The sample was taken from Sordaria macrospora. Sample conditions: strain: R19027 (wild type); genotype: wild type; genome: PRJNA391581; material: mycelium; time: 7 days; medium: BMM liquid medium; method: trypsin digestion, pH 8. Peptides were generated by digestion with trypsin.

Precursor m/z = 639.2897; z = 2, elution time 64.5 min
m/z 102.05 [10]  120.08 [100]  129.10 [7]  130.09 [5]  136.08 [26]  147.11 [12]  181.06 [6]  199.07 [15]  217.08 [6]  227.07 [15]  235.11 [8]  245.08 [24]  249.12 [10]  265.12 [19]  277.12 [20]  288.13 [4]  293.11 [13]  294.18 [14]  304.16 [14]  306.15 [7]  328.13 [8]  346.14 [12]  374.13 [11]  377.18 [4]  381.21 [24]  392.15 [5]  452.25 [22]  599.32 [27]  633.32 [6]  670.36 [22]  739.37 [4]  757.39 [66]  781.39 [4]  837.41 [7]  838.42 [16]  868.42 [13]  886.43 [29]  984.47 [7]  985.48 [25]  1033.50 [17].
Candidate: EDFESAFASFK
P(correct): 99%
PTMs: none; Elemental formula: C59H80N12O20; Monoisotopic mass: 1276.5612 Da; Precursor mass error: +2.9 ppm; Matched intensity: 72%; Protein match: EDE1 protein (SMACR_08160, A0A8S8ZCT8); Species: Sordaria macrospora; Precursor neutral mass: 1276.565 Da; Stretches of unproven order: E1-D2
Annotated peaks: {"y1": 147.11, "y2": 294.18, "y3": 381.21, "y4": 452.25, "y5": 599.32, "y6": 670.36, "y7": 757.39, "y8": 886.43, "y9": 1033.50, "b2": 245.08, "b3": 392.15, "y1-H2O": 129.10, "y1-NH3": 130.09, "y7-H2O": 739.37, "y8-H2O": 868.42, "b2-H2O": 227.07, "b3-H2O": 374.13, "a2": 217.08, "internal SF": 235.11, "internal FE-CO": 249.12, "internal FE": 277.12, "internal SAF-H2O": 288.13, "internal SAF": 306.15, "internal SAFA": 377.18, "imm. F": 120.08}